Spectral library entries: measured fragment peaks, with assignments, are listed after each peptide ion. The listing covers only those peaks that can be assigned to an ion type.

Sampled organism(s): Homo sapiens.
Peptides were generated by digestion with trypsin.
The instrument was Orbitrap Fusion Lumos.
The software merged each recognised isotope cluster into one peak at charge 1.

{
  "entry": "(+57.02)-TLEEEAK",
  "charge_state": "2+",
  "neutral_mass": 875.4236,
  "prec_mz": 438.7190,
  "moz": [129.102, 130.086, 131.082, 147.113, 159.077, 200.139, 201.123, 218.150, 244.165, 272.160, 329.182, 347.192, 370.124, 388.134, 401.202, 458.224, 476.235, 501.218, 530.246, 587.266, 605.277, 718.361],
  "h": [15, 5, 18, 13, 3, 5, 2, 19, 49, 8, 4, 4, 5, 5, 2, 3, 14, 1, 2, 20, 100, 50],
  "ann": ["y1-H2O+", "y1-NH3+", "a1+", "y1+", "b1+", "y2-H2O+", "y2-NH3+", "y2+", "a2+", "b2+", "y3-H2O+", "y3+", "int. EEE-H2O", "int. EEE", "b3+", "y4-H2O+", "y4+", "int. LEEE", "b4+", "y5-H2O+", "y5+", "y6+"]
}
Assignment confidence: 90%